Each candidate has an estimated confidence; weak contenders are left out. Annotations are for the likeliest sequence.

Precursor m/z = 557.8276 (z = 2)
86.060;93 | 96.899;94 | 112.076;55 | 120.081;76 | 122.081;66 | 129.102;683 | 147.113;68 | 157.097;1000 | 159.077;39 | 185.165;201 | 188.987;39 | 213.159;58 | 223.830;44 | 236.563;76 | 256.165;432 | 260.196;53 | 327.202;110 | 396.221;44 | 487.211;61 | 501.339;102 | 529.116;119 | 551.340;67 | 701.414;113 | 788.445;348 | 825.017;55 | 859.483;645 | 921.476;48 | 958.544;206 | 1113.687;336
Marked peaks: y1 (147.113), y2 (260.196), y4 (501.339), y6 (701.414), y7 (788.445), y8 (859.483), y9 (958.544), b1 (157.097), b2 (256.165), b3 (327.202), b4-H2O (396.221), a1 (129.102), AS internal (159.077)
Assignment: [Carbamyl]-LVASAEQLLK
Confidence: 90%
Molecular formula: C49H87N13O16
Calculated mass: 1113.6394 Da
Cleavages seen: 7 of 9
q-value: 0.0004
Precursor neutral mass: 1113.641 Da
Residues the ladder does not order: A5-E6, Q7-L8

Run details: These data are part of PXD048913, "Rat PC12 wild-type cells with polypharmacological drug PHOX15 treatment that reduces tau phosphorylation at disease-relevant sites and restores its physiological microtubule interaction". In terms of species, the sample is from Rattus norvegicus. Proteins were cut into peptides with trypsin. Run on Q Exactive.